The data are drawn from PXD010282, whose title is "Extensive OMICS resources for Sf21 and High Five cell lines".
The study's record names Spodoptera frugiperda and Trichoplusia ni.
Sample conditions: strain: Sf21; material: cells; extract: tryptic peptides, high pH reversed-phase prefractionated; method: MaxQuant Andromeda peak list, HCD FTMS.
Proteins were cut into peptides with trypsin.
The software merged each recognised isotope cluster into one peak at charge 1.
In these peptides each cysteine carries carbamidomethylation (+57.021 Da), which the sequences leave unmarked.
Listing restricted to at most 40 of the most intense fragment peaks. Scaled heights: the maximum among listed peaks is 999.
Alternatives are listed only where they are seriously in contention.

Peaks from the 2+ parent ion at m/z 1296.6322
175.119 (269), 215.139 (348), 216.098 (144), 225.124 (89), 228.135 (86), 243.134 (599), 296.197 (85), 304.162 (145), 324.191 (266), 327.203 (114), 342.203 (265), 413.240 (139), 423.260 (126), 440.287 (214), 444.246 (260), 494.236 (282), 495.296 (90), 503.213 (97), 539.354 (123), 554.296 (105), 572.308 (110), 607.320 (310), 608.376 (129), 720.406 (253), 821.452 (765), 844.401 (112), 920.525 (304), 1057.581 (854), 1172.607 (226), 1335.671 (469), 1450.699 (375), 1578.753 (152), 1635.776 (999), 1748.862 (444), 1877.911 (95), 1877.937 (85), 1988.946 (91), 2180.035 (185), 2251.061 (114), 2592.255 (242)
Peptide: ELVASSQELGQDYDHVTLLW(kyn)ER (0.90)
Modified residues: oxidation to kynurenine on W20; Calculated mass: 2591.2504 Da; Precursor mass error: -0.2 ppm; Matched intensity: 84%; Bonds covered: 18 of 21; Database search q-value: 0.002
Fragment ions: y13 1635.776; y8 1057.581; y6 821.452; b2 243.134; y10 1335.671; y14 1748.862; y11 1450.699; a2 215.139; y4 607.320; y7 920.525; y3 494.236; y1 175.119; b3-H2O 324.191; b3 342.203; y5 720.406; parent 2592.255; y9 1172.607; y18 2180.035; y12 1578.753; y2 304.162; internal-SQ 216.098; b4 413.240; y19 2251.061; b8 844.401; y15 1877.911; y16-NH3 1988.946; b2-H2O 225.124